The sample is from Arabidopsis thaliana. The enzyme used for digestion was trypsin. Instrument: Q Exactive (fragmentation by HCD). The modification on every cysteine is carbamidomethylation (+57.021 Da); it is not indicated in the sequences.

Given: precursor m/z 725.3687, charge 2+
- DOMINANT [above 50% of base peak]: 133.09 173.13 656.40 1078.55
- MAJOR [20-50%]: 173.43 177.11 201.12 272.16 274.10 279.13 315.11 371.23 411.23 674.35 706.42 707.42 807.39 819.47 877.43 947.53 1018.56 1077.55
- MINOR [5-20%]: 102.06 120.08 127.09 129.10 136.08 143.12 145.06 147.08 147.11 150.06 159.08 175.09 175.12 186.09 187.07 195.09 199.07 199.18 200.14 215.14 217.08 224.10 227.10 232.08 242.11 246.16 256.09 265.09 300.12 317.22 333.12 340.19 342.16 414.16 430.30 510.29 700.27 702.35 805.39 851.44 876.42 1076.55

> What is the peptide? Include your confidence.
  SGESAAGAYPEIAVK	99%

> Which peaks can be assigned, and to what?
imm E at 102.06; y1-H2O at 129.10; imm Y at 136.08; b2 at 145.06; y1 at 147.11; b3-H2O at 256.09; y3 at 317.22; b5-H2O at 414.16; y4 at 430.30; y6 at 656.40; y7 at 819.47; y9 at 947.53; y10 at 1018.56

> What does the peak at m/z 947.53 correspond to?
Assignment for m/z 947.53: y9, i.e. the last 9 residues (GAYPEIAVK), charge 1+.

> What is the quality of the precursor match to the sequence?
The error is +5.6 ppm relative to the theoretical m/z of 725.3646.

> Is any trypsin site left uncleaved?
Zero.